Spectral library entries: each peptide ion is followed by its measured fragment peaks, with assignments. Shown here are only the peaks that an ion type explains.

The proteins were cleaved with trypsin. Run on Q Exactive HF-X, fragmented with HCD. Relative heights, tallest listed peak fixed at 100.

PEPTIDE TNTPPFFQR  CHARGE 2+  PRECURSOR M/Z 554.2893
add_peak(101.072, 11) (immonium Q)
add_peak(120.082, 15) (immonium F)
add_peak(175.121, 43) (y1+)
add_peak(188.106, 7) (a2+)
add_peak(199.075, 10) (b2-NH3+)
add_peak(216.101, 74) (b2+)
add_peak(317.149, 18) (b3+)
add_peak(347.691, 18) (y5++)
add_peak(396.219, 90) (y6++)
add_peak(437.739, 21) (y7-H2O++)
add_peak(450.250, 8) (y3+)
add_peak(597.323, 14) (y4+)
add_peak(694.376, 84) (y5+)
add_peak(774.406, 6) (y6-NH3+)
add_peak(791.429, 100) (y6+)
add_peak(892.480, 31) (y7+)
P(correct): 99%

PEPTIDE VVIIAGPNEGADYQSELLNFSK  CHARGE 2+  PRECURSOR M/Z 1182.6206
add_peak(101.073, 4) (immonium Q)
add_peak(120.083, 5) (immonium F)
add_peak(129.104, 7) (y1-H2O+)
add_peak(130.088, 4) (y1-NH3+)
add_peak(147.115, 7) (y1+)
add_peak(171.151, 16) (a2+)
add_peak(199.147, 73) (b2+)
add_peak(234.148, 16) (y2+)
add_peak(242.153, 4) (int(IAG))
add_peak(269.128, 4) (int(GPN))
add_peak(298.216, 11) (int(IIA))
add_peak(312.232, 100) (b3+)
add_peak(326.248, 9) (int(VII))
add_peak(341.150, 6) (int(PNE))
add_peak(341.222, 13) (int(LLN))
add_peak(381.217, 17) (y3+)
add_peak(398.171, 6) (int(GPNE))
add_peak(425.320, 24) (b4+)
add_peak(468.360, 6) (a5+)
add_peak(469.208, 7) (int(PNEGA))
add_peak(478.236, 4) (y4-NH3+)
add_peak(495.261, 31) (y4+)
add_peak(496.355, 11) (b5+)
add_peak(553.379, 7) (b6+)
add_peak(608.346, 16) (y5+)
add_peak(721.436, 10) (y6+)
add_peak(850.477, 5) (y7+)
add_peak(897.935, 4) (y16-NH3++)
add_peak(906.443, 6) (y16++)
add_peak(926.442, 5) (y17-NH3++)
add_peak(937.510, 14) (y8+)
add_peak(1018.484, 4) (y19-NH3++)
add_peak(1065.569, 6) (y9+)
add_peak(1066.575, 7) (y9+ 13C)
add_peak(1228.642, 8) (y10+)
add_peak(1282.638, 7) (b13-NH3+)
add_peak(1343.670, 7) (y11+)
add_peak(1600.754, 4) (y14+)
P(correct): 99%

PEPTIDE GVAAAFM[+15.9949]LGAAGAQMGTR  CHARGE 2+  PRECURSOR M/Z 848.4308
add_peak(120.082, 12) (immonium F)
add_peak(129.104, 21) (a2+)
add_peak(157.099, 11) (b2+)
add_peak(175.121, 14) (y1+)
add_peak(214.121, 5) (int(AAA))
add_peak(228.137, 31) (b3+)
add_peak(242.152, 13) (int(VAA))
add_peak(271.144, 9) (int(AAGA))
add_peak(271.181, 9) (a4+)
add_peak(276.172, 5) (y2+)
add_peak(295.114, 7) (int(FM[+15.9949]))
add_peak(299.175, 22) (b4+)
add_peak(333.193, 19) (y3+)
add_peak(342.218, 17) (a5+)
add_peak(366.150, 6) (int(AFM[+15.9949]))
add_peak(370.213, 17) (b5+)
add_peak(437.188, 5) (int(AAFM[+15.9949]))
add_peak(464.235, 10) (y4+)
add_peak(489.286, 7) (a6+)
add_peak(517.283, 11) (b6+)
add_peak(592.294, 10) (y5+)
add_peak(600.322, 5) (b7-CH4SO+)
add_peak(636.325, 4) (a7+)
add_peak(663.331, 10) (y6+)
add_peak(664.324, 12) (b7+)
add_peak(713.406, 8) (b8-CH4SO+)
add_peak(720.354, 46) (y7+)
add_peak(770.429, 17) (b9-CH4SO+)
add_peak(791.391, 39) (y8+)
add_peak(841.463, 22) (b10-CH4SO+)
add_peak(862.429, 26) (y9+)
add_peak(919.452, 100) (y10+)
add_peak(1032.536, 52) (y11+)
add_peak(1115.575, 15) (y12-CH4SO+)
add_peak(1179.575, 26) (y12+)
add_peak(1262.642, 16) (y13-CH4SO+)
add_peak(1326.643, 25) (y13+)
add_peak(1333.681, 6) (y14-CH4SO+)
add_peak(1397.674, 12) (y14+)
P(correct): 99%